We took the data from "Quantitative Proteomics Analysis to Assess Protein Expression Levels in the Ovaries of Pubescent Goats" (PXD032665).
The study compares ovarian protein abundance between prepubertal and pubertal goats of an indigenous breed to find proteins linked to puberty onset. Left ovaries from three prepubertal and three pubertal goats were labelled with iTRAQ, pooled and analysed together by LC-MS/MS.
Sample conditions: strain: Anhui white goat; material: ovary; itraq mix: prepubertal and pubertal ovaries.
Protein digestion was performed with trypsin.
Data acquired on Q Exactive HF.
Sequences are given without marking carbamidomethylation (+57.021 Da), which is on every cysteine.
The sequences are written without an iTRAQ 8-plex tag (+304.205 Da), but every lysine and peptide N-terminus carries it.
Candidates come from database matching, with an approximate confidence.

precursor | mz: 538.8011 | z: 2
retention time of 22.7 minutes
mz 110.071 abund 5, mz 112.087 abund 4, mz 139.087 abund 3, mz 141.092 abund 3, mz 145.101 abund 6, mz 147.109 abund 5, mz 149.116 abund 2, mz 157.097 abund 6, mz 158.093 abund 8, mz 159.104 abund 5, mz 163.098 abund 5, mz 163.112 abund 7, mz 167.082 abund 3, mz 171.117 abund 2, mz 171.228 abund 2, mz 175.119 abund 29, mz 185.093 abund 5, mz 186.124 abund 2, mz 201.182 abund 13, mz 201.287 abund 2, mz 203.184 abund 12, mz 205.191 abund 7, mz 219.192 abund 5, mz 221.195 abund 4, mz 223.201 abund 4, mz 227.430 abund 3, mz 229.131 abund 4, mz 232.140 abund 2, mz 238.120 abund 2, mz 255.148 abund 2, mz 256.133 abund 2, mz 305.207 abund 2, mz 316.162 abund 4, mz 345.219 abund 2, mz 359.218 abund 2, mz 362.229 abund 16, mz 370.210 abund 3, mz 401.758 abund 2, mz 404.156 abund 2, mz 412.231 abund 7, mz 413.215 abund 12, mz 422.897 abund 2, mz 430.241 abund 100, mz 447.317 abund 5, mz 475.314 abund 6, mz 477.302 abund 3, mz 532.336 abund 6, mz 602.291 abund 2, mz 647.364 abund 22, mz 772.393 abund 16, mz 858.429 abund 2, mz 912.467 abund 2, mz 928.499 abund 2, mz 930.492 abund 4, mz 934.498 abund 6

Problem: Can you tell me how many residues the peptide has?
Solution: Residues: 8.

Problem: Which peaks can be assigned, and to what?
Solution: 175.119 (y1+) | 430.241 (y4+) | 602.291 (y6+) | 362.229 (b1+) | 475.314 (b2+) | 532.336 (b3+) | 647.364 (b4+) | 158.093 (y1-NH3+) | 229.131 (y2-NH3+) | 316.162 (y3-NH3+) | 412.231 (y4-H2O+) | 413.215 (y4-NH3+) | 447.317 (a2+) | 157.097 (int(PS-CO)) | 167.082 (int(PS-H2O)) | 185.093 (int(PS)) | 112.087 (imm R-NH3)

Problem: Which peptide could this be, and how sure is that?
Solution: GLGDPSAR
How sure: 0.85

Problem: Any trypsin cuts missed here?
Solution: Zero missed sites.

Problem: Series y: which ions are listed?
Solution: y1, y4 and y6.

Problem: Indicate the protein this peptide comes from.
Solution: Sorbin and SH3 domain containing 2 (SORBS2, A0A452F3E0), residues 415 to 422 (shared; other genes: 2).